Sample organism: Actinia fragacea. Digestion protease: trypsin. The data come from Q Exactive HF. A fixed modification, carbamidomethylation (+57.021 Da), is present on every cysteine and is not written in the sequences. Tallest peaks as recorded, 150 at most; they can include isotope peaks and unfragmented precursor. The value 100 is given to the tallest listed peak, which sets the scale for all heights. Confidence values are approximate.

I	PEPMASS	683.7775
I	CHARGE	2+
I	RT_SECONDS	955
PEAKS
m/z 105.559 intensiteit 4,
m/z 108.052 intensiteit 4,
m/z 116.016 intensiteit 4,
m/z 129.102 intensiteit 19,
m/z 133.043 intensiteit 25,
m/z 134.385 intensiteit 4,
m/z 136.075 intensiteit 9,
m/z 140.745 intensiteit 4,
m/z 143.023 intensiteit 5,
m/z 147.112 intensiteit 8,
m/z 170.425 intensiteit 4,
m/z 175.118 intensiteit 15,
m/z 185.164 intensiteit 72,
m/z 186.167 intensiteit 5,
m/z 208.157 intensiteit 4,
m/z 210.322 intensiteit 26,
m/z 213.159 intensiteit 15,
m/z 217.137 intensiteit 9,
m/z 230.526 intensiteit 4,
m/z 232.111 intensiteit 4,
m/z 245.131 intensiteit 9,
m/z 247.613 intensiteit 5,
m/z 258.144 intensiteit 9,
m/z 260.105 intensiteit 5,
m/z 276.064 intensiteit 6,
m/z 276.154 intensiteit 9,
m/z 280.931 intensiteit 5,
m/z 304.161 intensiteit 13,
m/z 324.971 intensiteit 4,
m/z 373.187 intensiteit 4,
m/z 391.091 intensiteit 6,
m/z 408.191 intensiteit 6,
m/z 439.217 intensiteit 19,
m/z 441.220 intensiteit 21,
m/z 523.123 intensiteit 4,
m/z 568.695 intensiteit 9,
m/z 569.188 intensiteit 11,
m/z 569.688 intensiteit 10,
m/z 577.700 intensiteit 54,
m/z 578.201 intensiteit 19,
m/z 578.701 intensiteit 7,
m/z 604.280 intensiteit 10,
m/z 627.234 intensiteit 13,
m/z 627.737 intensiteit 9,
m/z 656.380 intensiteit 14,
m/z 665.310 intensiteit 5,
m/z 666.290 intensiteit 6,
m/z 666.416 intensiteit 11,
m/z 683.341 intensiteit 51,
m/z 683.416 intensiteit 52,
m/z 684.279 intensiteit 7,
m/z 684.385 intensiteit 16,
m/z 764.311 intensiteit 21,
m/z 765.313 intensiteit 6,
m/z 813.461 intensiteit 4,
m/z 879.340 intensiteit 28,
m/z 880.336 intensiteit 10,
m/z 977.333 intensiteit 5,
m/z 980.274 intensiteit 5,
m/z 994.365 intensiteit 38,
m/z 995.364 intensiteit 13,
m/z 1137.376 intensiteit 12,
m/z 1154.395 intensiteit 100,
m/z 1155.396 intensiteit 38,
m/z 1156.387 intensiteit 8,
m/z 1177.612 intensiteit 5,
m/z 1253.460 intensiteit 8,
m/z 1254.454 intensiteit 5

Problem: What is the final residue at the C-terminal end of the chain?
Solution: R = arginine.

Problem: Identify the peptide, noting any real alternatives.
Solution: LVCDDCYHER
How sure: 99%

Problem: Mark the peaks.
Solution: 133.043 -> immonium C(cam), 136.075 -> immonium Y, 175.118 -> y1, 185.164 -> a2, 186.167 -> a2 isotope, 213.159 -> b2, 232.111 -> int VC-CO, 260.105 -> int VC, 276.064 -> int CD, 304.161 -> y2, 373.187 -> b3, 391.091 -> int CDD, 441.220 -> y3, 568.695 -> y8-H2O++, 569.188 -> y8-NH3++, 569.688 -> y8-NH3++ isotope, 577.700 -> y8++, 578.201 -> y8++ isotope, 578.701 -> y8++ 2nd isotope, 604.280 -> y4, 627.234 -> y9++, 627.737 -> y9++ isotope, 764.311 -> y5, 765.313 -> y5 isotope, 879.340 -> y6, 880.336 -> y6 isotope, 977.333 -> y7-NH3, 994.365 -> y7, 995.364 -> y7 isotope, 1137.376 -> y8-NH3, 1154.395 -> y8, 1155.396 -> y8 isotope, 1253.460 -> y9, 1254.454 -> y9 isotope

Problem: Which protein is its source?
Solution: Four and a half LIM domains protein 2-like (LOC116299766, A0A6P8IAU5, Actinia tenebrosa), residues 111 to 120.